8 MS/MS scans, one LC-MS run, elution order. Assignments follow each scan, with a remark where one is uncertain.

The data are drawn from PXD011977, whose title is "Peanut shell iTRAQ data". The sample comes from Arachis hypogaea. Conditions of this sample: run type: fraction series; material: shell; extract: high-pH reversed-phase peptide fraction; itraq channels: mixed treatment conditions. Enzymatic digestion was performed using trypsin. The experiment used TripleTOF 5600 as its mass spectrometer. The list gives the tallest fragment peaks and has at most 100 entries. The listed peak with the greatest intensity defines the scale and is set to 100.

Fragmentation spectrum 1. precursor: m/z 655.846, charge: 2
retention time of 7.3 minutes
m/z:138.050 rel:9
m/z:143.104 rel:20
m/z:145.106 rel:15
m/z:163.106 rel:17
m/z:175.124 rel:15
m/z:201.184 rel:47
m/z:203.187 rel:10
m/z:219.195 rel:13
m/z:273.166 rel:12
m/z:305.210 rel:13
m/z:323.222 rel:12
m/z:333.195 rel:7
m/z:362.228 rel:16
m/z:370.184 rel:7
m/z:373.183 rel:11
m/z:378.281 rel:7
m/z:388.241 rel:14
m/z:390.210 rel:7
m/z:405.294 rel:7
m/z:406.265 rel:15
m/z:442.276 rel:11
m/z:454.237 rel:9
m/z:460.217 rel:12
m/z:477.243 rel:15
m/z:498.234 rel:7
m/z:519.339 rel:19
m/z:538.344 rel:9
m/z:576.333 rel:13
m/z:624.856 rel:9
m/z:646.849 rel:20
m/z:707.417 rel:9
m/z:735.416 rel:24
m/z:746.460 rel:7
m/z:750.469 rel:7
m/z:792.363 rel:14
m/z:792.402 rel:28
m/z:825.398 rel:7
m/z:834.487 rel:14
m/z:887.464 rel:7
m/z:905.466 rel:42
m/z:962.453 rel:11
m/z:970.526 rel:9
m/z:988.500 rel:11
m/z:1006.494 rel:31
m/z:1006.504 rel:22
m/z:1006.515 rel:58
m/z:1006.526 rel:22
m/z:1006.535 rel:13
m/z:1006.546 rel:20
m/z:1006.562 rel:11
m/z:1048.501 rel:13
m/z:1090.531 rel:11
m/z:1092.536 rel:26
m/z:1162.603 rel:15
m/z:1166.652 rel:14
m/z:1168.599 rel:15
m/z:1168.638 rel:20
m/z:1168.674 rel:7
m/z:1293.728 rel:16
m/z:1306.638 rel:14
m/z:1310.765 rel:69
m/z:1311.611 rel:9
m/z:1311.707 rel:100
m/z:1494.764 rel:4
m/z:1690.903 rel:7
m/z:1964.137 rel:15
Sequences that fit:
- [iTRAQ8plex]-TISEVSGTGR 80%
Peak labels:
* 305.210 = tag ion
* 373.183 = y4-NH3
* 390.210 = y4
* 406.265 = b1
* 460.217 = y5-NH3
* 477.243 = y5
* 519.339 = b2
* 646.849 = precursor-H2O^2
* 735.416 = b4
* 834.487 = b5
* 887.464 = y9-H2O
* 905.466 = y9

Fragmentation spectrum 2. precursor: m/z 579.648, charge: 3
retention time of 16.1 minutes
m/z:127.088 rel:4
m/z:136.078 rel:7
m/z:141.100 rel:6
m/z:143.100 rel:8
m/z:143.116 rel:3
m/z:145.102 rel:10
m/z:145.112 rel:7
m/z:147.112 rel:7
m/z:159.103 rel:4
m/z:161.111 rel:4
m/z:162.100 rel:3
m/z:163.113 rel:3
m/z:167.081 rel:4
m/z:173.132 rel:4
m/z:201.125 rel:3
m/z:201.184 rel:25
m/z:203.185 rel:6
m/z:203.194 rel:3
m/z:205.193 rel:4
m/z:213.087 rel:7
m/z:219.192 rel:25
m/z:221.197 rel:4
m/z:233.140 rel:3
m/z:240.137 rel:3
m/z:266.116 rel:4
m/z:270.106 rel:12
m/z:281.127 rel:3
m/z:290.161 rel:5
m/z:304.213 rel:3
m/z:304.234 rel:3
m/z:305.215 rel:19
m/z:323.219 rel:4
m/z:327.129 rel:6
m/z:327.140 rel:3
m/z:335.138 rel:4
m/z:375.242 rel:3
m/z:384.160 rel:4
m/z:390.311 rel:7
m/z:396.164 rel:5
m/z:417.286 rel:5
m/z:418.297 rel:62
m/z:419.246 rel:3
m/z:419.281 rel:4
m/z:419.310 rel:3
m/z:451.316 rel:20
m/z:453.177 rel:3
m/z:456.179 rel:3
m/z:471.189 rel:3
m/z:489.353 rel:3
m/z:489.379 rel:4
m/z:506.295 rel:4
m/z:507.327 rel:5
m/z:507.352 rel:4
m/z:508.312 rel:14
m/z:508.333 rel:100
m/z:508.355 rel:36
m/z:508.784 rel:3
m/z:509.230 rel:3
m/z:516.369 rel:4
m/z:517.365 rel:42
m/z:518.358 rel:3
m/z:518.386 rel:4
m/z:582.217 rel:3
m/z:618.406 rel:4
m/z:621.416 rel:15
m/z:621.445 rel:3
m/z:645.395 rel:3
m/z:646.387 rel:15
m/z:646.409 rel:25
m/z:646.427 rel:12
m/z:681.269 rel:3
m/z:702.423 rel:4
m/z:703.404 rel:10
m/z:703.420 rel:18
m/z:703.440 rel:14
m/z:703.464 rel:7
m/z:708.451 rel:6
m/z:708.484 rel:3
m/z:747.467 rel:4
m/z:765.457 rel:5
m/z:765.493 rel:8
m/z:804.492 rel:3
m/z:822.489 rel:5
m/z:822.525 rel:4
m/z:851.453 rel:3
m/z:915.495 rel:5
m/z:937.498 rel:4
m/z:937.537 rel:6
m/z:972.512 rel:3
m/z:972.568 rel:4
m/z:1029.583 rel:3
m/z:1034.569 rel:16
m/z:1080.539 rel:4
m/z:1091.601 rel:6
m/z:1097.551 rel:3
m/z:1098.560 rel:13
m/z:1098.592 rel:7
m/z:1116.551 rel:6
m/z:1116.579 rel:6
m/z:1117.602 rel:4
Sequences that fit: no reliable match

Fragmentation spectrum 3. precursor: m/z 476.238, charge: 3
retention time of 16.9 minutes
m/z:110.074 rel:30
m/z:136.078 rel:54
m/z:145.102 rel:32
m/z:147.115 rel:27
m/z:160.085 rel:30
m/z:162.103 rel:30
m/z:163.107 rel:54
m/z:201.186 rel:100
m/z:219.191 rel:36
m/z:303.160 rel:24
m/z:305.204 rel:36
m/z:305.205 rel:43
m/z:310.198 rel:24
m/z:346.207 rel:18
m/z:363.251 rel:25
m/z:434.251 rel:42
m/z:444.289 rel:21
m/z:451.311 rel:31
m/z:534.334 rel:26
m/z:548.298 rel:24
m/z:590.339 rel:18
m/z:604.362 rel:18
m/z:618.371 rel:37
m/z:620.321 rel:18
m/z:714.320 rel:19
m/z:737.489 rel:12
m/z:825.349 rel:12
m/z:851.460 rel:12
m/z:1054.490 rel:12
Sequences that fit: not identified

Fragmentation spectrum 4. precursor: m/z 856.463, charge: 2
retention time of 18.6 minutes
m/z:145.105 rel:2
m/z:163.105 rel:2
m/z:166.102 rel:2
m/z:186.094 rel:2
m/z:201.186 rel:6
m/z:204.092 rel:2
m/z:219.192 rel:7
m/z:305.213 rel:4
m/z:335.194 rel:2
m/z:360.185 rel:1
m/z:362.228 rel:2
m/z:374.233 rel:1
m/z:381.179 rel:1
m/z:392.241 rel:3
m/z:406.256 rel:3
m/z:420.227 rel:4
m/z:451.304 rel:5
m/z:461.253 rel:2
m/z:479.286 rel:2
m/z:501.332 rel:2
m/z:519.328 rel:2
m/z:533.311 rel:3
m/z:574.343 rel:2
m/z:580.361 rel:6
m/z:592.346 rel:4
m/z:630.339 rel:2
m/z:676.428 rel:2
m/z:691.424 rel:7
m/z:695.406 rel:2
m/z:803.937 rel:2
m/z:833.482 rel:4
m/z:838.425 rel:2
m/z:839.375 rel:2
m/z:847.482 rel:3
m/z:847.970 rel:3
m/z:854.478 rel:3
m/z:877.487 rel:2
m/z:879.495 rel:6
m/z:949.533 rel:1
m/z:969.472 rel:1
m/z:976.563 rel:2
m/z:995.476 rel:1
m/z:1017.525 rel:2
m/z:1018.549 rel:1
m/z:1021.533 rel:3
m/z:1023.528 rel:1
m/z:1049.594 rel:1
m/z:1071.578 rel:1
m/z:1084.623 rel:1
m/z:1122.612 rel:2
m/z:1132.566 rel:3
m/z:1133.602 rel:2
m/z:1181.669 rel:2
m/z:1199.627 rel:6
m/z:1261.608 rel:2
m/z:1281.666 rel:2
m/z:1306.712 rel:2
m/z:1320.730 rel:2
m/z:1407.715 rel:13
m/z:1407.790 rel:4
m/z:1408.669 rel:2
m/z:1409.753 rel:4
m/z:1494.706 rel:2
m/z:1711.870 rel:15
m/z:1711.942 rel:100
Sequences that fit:
- [iTRAQ8plex]-SSLVYYDEK[iTRAQ8plex] 65%
Peak labels:
* 392.241 = b1
* 461.253 = b2-H2O
* 574.343 = b3-H2O
* 580.361 = y2
* 592.346 = b3
* 691.424 = b4
* 847.482 = precursor-H2O^2
* 847.970 = precursor-NH3^2
* 854.478 = b5
* 1021.533 = y5
* 1132.566 = b7
* 1261.608 = b8

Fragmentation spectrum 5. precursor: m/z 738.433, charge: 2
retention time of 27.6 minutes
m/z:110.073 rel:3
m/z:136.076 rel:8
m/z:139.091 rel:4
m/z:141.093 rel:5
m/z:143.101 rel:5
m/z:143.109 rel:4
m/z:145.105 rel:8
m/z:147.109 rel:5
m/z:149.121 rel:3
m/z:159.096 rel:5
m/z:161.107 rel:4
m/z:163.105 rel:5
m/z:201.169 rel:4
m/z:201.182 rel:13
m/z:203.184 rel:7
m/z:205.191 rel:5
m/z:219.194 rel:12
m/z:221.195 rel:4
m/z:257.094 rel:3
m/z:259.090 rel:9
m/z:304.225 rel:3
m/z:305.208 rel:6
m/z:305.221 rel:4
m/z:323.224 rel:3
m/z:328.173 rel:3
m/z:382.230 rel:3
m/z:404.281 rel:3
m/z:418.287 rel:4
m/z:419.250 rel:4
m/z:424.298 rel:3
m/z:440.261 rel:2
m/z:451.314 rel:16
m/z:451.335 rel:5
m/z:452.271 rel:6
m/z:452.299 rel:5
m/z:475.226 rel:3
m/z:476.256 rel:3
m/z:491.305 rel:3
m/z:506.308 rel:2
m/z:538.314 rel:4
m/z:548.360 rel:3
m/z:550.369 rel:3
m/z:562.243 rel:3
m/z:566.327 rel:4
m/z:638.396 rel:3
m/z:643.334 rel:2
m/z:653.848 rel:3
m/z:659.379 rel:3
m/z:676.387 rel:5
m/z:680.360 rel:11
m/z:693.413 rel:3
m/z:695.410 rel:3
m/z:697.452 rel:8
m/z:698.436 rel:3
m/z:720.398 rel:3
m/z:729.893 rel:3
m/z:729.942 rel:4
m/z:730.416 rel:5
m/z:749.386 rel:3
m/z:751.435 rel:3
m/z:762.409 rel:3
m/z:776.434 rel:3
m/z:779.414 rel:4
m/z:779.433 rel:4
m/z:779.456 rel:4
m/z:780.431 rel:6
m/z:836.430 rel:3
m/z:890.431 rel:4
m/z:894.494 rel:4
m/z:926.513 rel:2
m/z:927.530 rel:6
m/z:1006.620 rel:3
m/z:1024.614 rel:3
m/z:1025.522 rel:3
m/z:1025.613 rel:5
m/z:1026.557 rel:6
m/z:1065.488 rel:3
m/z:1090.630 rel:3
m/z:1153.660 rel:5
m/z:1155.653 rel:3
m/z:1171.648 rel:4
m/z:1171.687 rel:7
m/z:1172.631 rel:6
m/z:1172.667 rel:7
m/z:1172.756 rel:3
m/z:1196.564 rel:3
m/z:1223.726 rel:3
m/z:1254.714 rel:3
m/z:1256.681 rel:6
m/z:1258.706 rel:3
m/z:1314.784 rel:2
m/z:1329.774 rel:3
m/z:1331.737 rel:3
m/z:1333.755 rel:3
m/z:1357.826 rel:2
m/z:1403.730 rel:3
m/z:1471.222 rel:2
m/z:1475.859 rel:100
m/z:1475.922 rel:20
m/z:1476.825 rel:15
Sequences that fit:
- [iTRAQ8plex]-FNNVFVK[iTRAQ8plex] 60%
Peak labels:
* 451.314 = y1
* 566.327 = b2
* 680.360 = b3
* 697.452 = y3
* 729.942 = precursor-NH3^2
* 751.435 = a4
* 762.409 = b4-NH3
* 779.433 = b4
* 926.513 = b5
* 1024.614 = y6

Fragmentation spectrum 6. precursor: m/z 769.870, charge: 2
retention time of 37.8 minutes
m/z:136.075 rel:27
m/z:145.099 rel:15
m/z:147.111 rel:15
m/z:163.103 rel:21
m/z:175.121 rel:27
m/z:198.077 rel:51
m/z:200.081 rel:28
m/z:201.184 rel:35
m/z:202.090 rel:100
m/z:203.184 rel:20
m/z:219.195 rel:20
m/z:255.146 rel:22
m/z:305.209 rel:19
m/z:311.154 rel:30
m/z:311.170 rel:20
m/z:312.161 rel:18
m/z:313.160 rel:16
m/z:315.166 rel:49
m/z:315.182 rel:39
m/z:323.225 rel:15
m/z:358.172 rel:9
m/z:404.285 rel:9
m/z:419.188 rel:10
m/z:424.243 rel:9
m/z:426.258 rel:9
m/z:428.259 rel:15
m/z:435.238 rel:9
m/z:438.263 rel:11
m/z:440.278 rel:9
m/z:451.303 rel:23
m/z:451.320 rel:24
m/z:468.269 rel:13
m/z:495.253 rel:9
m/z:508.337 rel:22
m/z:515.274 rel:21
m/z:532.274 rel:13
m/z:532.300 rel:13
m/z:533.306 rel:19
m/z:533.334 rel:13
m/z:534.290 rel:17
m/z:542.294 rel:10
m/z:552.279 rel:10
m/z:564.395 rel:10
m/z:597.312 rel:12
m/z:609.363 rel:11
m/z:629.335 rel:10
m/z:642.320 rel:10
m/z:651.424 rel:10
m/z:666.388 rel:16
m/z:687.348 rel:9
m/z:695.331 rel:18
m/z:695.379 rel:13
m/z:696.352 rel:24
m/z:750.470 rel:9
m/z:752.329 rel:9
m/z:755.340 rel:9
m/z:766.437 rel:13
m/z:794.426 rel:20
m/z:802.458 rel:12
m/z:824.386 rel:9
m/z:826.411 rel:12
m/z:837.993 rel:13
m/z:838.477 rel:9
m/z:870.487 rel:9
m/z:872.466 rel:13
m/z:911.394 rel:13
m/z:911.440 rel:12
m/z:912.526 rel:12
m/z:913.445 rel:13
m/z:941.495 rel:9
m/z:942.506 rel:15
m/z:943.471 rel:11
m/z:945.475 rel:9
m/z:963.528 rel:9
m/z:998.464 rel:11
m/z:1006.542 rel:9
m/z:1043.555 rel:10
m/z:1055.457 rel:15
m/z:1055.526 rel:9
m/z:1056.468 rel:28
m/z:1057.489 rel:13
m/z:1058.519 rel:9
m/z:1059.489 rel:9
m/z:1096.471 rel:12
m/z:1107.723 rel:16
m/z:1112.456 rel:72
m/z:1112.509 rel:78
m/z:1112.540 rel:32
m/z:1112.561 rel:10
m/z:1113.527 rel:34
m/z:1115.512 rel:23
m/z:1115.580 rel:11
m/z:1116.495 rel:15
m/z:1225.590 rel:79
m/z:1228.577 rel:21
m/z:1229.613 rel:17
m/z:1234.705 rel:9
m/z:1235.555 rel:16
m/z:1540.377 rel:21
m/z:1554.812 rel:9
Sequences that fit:
- [Acetyl]-PSSLNSSWRFC[Carbamidomethyl]R 50%
Peak labels:
* 175.121 = y1
* 824.386 = y5
* 911.440 = y6
* 998.464 = y7
* 1057.489 = b9
* 1112.509 = y8
* 1225.590 = y9

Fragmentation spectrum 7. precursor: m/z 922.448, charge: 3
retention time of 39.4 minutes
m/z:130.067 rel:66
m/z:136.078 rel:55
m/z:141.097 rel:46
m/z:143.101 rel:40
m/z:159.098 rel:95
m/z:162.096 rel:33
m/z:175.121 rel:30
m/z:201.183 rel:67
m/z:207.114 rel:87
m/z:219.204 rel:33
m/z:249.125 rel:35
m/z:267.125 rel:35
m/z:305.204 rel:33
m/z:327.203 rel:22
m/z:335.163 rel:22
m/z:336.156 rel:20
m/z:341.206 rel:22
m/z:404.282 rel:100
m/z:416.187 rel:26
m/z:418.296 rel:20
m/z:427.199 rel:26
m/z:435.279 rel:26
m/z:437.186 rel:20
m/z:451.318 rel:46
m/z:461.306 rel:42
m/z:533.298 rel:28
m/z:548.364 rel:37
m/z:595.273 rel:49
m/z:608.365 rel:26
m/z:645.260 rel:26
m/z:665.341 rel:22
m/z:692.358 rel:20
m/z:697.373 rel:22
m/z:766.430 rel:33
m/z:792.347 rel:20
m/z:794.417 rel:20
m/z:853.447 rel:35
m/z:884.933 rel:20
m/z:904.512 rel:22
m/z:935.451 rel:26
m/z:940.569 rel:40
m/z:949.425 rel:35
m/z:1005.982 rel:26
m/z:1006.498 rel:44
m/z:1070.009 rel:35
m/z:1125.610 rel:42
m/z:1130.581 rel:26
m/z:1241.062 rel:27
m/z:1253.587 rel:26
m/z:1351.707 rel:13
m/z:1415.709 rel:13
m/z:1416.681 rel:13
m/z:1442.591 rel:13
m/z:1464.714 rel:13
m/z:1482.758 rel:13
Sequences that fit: unassigned

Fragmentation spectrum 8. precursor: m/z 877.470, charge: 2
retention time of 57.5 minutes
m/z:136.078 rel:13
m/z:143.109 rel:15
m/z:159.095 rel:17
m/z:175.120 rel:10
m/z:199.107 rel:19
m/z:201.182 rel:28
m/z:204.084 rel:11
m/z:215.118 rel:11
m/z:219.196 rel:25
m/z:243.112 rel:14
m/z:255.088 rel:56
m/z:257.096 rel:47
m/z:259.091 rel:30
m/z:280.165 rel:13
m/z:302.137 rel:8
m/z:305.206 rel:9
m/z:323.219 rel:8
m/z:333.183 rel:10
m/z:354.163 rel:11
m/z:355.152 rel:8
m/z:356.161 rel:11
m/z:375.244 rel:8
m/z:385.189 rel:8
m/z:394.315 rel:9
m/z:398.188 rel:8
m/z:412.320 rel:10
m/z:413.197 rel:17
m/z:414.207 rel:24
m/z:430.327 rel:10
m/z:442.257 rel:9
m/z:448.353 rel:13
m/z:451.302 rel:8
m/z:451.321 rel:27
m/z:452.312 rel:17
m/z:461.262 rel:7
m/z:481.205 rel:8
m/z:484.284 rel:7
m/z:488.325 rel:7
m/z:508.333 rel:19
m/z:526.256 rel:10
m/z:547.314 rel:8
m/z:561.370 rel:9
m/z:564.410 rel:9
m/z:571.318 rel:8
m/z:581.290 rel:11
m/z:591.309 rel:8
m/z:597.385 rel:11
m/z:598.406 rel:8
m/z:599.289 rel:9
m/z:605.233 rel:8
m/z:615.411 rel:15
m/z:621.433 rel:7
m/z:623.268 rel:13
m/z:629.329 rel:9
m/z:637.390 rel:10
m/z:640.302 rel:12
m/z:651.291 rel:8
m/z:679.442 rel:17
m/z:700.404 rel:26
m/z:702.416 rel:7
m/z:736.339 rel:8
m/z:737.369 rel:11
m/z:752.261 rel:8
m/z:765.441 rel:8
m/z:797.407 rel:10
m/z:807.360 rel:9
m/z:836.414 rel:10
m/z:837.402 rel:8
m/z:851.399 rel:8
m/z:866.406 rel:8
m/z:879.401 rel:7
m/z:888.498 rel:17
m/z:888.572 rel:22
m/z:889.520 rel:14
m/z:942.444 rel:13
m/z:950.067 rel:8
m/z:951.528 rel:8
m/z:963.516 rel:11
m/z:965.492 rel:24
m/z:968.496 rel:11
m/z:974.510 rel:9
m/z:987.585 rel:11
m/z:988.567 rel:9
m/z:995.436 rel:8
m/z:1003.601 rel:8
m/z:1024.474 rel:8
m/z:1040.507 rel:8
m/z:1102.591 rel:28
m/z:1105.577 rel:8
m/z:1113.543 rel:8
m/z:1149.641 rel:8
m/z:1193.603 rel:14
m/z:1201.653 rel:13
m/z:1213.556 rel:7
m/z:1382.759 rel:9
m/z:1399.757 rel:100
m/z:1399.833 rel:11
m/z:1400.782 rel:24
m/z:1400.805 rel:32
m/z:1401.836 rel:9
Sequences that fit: no reliable match